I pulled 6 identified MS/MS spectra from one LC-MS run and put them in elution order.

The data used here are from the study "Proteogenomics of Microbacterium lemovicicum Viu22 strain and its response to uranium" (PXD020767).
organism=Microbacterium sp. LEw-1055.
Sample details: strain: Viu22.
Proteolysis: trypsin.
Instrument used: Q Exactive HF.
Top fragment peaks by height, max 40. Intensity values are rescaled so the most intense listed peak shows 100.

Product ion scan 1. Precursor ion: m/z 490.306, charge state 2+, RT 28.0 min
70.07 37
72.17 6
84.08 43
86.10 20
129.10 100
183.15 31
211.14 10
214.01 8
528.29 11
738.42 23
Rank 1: KLPLAANPR - 0.90
Formula: C44H78N14O11
Monoisotopic mass: 978.5974 Da
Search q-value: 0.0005
Interpreted peaks:
70.07 37 imm P
72.17 6 unknown
84.08 43 imm K-17
86.10 20 imm L/I
129.10 100 unknown
183.15 31 unknown
211.14 10 unknown
214.01 8 unknown
528.29 11 y5
738.42 23 y7

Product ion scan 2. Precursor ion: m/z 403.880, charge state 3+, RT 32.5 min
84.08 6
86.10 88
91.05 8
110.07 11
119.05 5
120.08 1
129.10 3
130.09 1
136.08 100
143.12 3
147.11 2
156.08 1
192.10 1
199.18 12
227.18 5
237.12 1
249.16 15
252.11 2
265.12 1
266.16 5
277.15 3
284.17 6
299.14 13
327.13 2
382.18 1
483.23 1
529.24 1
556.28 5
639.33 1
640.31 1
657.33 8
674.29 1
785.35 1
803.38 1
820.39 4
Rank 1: ILYYTGTNHK - 0.99
Formula: C56H84N14O16
Monoisotopic mass: 1208.6190 Da
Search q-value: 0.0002
Interpreted peaks:
84.08 6 imm K-17
86.10 88 imm L/I
91.05 8 unknown
110.07 11 imm H
119.05 5 unknown
120.08 1 unknown
129.10 3 y1-18
130.09 1 y1-17
136.08 100 imm Y
143.12 3 unknown
147.11 2 y1
156.08 1 unknown
192.10 1 unknown
199.18 12 a2
227.18 5 b2
237.12 1 int(YT-28)
249.16 15 int(LY-28)
252.11 2 int(NH)
265.12 1 int(YT)
266.16 5 y2-18
277.15 3 int(LY)
284.17 6 y2
299.14 13 int(YY-28)
327.13 2 int(YY)
382.18 1 unknown
483.23 1 y8-18(2+)
529.24 1 unknown
556.28 5 y5
639.33 1 y6-18
640.31 1 y6-17
657.33 8 y6
674.29 1 unknown
785.35 1 unknown
803.38 1 unknown
820.39 4 y7

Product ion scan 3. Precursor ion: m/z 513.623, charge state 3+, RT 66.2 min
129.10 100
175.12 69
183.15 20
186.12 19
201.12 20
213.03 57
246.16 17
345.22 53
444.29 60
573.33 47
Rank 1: GKPLADGVDLEVVAR - 0.90
Formula: C67H115N19O22
Monoisotopic mass: 1537.8464 Da
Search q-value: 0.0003
Interpreted peaks:
129.10 100 unknown
175.12 69 y1
183.15 20 unknown
186.12 19 b2
201.12 20 unknown
213.03 57 unknown
246.16 17 y2
345.22 53 y3
444.29 60 y4
573.33 47 y5

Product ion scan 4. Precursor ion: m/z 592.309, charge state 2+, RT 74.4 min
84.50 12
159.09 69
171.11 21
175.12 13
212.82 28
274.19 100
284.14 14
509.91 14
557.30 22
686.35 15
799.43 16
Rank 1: TPWLEAPDVR - 0.99
Formula: C54H82N14O16
Monoisotopic mass: 1182.6033 Da
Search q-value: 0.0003
Interpreted peaks:
84.50 12 unknown
159.09 69 imm W
171.11 21 a2
175.12 13 y1
212.82 28 unknown
274.19 100 y2
284.14 14 int(PW)
509.91 14 unknown
557.30 22 y5
686.35 15 y6
799.43 16 y7

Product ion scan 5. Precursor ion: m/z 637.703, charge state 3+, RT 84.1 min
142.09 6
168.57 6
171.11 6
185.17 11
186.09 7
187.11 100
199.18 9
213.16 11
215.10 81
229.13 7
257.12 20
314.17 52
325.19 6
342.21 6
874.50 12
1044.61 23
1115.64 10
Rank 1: DVVIIGAGAAGLTAANELKK - 0.90
Formula: C84H147N23O27
Monoisotopic mass: 1910.0837 Da
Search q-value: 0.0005
Interpreted peaks:
142.09 6 unknown
168.57 6 unknown
171.11 6 int(IG)
185.17 11 int(VI-28)
186.09 7 int(AN)
187.11 100 a2
199.18 9 unknown
213.16 11 int(VI)
215.10 81 b2
229.13 7 unknown
257.12 20 int(AAN)
314.17 52 b3
325.19 6 unknown
342.21 6 unknown
874.50 12 y8
1044.61 23 y10
1115.64 10 y11

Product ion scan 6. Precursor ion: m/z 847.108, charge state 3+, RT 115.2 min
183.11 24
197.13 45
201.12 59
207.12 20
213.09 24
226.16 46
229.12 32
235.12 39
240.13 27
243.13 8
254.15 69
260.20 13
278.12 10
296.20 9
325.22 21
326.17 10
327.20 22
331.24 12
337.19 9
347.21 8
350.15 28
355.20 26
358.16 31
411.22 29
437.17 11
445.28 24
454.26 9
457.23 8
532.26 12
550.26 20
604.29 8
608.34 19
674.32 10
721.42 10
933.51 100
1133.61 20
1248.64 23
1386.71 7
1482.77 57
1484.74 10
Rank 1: VTGPVVDIEFPHDSIPDIYNALK - 0.99
Formula: C117H179N27O36
Monoisotopic mass: 2538.3006 Da
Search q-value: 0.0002
Interpreted peaks:
183.11 24 b2-18
197.13 45 int(PV)
201.12 59 b2
207.12 20 int(PH-28)
213.09 24 int(PD)
226.16 46 unknown
229.12 32 int(DI)
235.12 39 int(PH)
240.13 27 b3-18
243.13 8 int(IE)
254.15 69 int(GPV)
260.20 13 y2
278.12 10 int(YN)
296.20 9 int(PVV)
325.22 21 unknown
326.17 10 int(IPD)
327.20 22 a4
331.24 12 y3
337.19 9 b4-18
347.21 8 unknown
350.15 28 int(PHD)
355.20 26 b4
358.16 31 int(DIE)
411.22 29 int(PVVD)
437.17 11 unknown
445.28 24 y4
454.26 9 b5
457.23 8 int(VDIE)
532.26 12 unknown
550.26 20 int(PHDSI)
604.29 8 unknown
608.34 19 y5
674.32 10 unknown
721.42 10 y6
933.51 100 y8
1133.61 20 y10
1248.64 23 y11
1386.71 7 unknown
1482.77 57 y13
1484.74 10 unknown